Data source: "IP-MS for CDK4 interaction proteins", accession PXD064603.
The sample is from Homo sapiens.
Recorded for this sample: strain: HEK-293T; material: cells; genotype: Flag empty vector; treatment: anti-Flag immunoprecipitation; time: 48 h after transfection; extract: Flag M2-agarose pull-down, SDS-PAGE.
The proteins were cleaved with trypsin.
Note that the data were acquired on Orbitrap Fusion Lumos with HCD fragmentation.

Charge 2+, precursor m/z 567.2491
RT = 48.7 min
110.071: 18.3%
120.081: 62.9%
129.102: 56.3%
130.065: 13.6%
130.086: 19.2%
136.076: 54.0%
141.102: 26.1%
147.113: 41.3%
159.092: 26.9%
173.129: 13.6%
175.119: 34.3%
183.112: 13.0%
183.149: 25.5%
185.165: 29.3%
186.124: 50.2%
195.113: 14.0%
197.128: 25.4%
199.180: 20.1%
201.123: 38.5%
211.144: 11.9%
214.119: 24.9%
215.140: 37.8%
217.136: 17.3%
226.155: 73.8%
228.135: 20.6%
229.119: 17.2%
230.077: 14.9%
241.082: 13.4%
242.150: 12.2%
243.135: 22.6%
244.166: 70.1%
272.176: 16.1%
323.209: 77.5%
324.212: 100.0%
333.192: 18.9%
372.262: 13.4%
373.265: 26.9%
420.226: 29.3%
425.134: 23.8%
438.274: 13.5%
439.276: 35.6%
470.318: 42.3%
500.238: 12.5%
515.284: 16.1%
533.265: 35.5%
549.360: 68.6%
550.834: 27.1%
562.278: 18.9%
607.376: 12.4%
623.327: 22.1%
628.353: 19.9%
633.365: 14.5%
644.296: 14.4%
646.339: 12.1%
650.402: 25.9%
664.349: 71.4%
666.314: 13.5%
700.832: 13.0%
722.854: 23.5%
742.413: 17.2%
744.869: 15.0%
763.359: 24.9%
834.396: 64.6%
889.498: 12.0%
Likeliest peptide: [Gln->pyro-Glu]-QEDNPFSWK 0.99
Mods: cyclisation to pyroglutamate on the N-terminus | Elemental formula: C52H68N12O17 | Error: +1.0 ppm | Explained intensity: 19% | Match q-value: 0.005 | Neutral mass: 1132.484 Da | Order not shown by the fragments: Q1-E2, D3-N4, P5-F6
Annotation:
| m/z | ion |
|---|---|
| 120.081 | imm. F |
| 129.102 | y1-H2O |
| 130.086 | y1-NH3 |
| 147.113 | y1 |
| 159.092 | imm. W |
| 241.082 | b2 |
| 333.192 | y2 |
| 420.226 | y3 |
| 646.339 | y5-H2O |
| 664.349 | y5 |